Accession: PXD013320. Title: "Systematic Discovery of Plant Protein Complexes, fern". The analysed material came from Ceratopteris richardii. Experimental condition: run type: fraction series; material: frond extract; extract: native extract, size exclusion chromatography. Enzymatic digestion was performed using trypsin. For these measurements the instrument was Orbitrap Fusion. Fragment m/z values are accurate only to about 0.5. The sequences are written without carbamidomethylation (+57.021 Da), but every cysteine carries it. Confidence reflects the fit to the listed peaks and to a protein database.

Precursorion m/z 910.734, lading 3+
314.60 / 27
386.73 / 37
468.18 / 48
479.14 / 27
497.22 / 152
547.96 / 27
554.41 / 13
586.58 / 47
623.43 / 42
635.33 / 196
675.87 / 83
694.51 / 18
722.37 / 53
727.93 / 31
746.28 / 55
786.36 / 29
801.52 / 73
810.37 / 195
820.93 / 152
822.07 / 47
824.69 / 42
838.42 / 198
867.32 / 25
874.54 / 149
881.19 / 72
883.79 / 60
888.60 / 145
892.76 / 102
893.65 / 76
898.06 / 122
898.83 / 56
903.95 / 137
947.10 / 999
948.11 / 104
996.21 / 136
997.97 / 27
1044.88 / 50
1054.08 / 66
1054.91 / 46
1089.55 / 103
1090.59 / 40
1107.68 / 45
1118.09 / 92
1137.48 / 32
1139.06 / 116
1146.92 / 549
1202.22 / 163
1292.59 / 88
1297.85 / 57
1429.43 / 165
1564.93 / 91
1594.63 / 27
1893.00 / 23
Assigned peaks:
| m/z | ion |
|---|---|
| 497.22 | y12++ |
| 1107.68 | y13+ |
| 675.87 | y16++ |
| 1054.08 | y24++ |
| 1118.09 | y26++ |
| 1146.92 | y27++ |
| 1137.48 | y27-H2O++ |
| 479.14 | b4-NH3+ |
| 722.37 | b7-NH3+ |
| 810.37 | a8+ |
| 838.42 | y10+ or b8+ |
| 947.10 | y22++ or b20++ |
| 1089.55 | b11+ or y25++ |
Putative IDs:
#1 M[+15.9949]YQGGADVPPGAYGAGDDGPGHSAGGAGPK	strong, 90%
Modified residues: oxidation on M1
Formula: C115H168N34O42S
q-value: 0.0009
From protein: Heat shock protein 70 (KP509_38G034500, A0A8T2Q3X0)
Position in protein: 614-643
Measured neutral mass: 2729.180 Da